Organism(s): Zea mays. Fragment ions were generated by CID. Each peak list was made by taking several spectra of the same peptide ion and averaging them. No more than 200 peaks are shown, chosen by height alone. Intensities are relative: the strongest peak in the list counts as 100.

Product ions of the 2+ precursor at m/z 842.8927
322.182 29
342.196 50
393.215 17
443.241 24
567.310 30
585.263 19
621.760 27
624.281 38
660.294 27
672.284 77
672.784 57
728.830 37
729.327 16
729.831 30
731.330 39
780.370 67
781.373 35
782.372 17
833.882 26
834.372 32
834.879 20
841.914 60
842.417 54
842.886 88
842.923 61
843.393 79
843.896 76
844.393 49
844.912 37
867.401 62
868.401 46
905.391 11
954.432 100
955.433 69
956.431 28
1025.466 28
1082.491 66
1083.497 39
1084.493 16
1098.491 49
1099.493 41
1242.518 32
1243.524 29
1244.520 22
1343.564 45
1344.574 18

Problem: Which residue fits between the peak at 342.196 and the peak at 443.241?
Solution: That is a gap of 101.045, so it matches threonine (T) (residue mass 101.048).

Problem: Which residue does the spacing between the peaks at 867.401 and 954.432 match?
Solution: A difference of 87.031 is observed; it matches serine (S), residue mass 87.032.

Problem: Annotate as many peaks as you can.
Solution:
322.182,y(2)
393.215,y(3)
624.281,y(5)
780.370,y(7)
867.401,y(8)
954.432,y(9)
1025.466,y(10)
1082.491,y(11)
1242.518,y(12)
621.760,y(12)^2
1343.564,y(13)
672.284,y(13)^2
728.830,y(14)^2
342.196,b(3)
443.241,b(4)
660.294,b(6)
731.330,b(7)
905.391,b(9)
585.263,b(5)-H2O
833.882,prec-H2O^2
834.372,prec-NH3^2
842.886,prec^2
672.784,y(13)^2 M+1
729.327,y(14)^2 M+1
781.373,y(7) M+1
782.372,y(7) M+2
834.879,prec-NH3^2 M+1
843.393,prec^2 M+1
843.896,prec^2 M+2
844.393,prec^2 M+3
868.401,y(8) M+1
955.433,y(9) M+1
956.431,y(9) M+2
1083.497,y(11) M+1
1084.493,y(11) M+2
1243.524,y(12) M+1
1244.520,y(12) M+2
1344.574,y(13) M+1

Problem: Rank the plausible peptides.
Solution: DLITC[+57.0215]GASSGVC[+57.0215]AAFR (prob. 0.99)

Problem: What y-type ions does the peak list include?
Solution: y2, y3, y5, y7, y8, y9, y10, y11, y12, y13 and y14.